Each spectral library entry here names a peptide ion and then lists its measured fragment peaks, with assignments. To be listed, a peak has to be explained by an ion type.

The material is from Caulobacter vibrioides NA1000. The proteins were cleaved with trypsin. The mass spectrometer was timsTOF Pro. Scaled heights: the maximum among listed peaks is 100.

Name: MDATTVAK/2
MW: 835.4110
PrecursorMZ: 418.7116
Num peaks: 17
201.121 2 y2-NH3
218.146 7 y2
247.071 5 b2
272.158 2 int TVA
317.216 14 y3
318.107 4 b3
373.205 7 int ATTV
389.163 9 int DATT
400.249 2 y4-H2O
501.301 3 y5-H2O
519.311 27 y5
520.206 2 b5
572.336 7 y6-H2O
590.349 61 y6
687.363 14 y7-H2O
688.336 3 y7-NH3
705.375 100 y7
Confidence in the match: 98%